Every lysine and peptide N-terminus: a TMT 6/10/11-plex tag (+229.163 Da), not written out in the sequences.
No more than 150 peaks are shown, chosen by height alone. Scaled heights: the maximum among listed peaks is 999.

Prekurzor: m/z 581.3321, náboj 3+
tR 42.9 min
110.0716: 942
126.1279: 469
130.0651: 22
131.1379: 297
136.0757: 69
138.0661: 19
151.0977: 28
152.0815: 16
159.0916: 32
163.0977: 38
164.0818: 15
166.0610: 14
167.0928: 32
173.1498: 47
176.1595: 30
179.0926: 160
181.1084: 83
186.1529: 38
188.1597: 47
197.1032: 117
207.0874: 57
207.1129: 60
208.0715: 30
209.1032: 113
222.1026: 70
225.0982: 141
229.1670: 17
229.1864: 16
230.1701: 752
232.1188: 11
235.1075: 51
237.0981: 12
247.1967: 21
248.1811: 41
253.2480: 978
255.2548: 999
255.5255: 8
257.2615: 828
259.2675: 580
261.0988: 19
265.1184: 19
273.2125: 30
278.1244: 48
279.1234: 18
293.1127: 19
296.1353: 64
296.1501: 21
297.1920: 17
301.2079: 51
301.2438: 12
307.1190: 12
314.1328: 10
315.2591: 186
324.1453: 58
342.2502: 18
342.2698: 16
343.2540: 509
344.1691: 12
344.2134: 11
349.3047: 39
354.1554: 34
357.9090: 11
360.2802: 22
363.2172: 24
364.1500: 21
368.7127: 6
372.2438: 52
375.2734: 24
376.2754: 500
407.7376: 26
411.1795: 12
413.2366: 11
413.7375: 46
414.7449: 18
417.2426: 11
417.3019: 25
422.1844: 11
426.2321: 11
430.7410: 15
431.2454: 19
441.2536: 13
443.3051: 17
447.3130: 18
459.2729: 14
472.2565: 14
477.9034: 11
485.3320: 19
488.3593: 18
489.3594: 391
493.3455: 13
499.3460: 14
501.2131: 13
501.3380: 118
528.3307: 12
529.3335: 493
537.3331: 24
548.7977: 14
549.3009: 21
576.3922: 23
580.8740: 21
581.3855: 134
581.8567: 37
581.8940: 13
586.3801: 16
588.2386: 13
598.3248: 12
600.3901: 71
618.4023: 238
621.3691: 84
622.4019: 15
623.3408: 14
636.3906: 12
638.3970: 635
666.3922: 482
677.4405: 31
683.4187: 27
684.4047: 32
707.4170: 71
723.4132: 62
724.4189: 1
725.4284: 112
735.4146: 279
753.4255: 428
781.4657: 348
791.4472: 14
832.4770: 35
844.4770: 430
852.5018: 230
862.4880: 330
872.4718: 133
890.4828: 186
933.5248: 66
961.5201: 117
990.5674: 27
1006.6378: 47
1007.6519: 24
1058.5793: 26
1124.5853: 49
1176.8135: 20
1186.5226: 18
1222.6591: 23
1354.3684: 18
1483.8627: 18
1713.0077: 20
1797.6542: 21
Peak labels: y1+ +K at 376.2754; y2+ +I at 489.3594; y3+ +E at 618.4023; y4+ +Y at 781.4657; y5+ +A at 852.5018; b1+ +L at 343.2540; b2+ +W at 529.3335; b3+ +H at 666.3922; b4+ +S at 753.4255; b5+ +H at 890.4828; b6+ +A at 961.5201; b7+ +Y at 1124.5853; y3-H2O+ at 600.3901; y7-H2O+ at 1058.5793; y8-H2O++ at 598.3248; b4-H2O+ at 735.4146; b5-H2O+ at 872.4718; b6-H2O++ at 472.2565; a1+ at 315.2591; a2+ at 501.3380; a3+ at 638.3970; a4+ at 725.4284; a5+ at 862.4880; a6+ at 933.5248; internal HA-CO at 181.1084; internal HS-CO at 197.1032; internal HS-H2O at 207.0874; internal AY-CO at 207.1129; internal HA at 209.1032; internal HS at 225.0982; internal AY at 235.1075; internal YE-CO at 265.1184; internal SHA-H2O at 278.1244; internal YE at 293.1127; internal SHA at 296.1353; internal WH-CO at 296.1501; internal WH at 324.1453; internal AYE at 364.1500; internal WHS at 411.1795; immonium H at 110.0716; immonium Y at 136.0757; immonium W at 159.0916; intact tag at 230.1701; tag reporter at 126.1279; tag reporter at 131.1379
Peptide matches:
1) LWHSHAYEIK | secure, 99%
Precursor mass error: +1.6 ppm
Explained intensity: 60%
Bond coverage: 9 of 9
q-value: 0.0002
Residues the ladder does not order: none

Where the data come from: The sample derives from Lathyrus oleraceus subsp. oleraceus. Sample details: material: seed protein isolate. Proteolysis: trypsin. MS instrument: Q Exactive.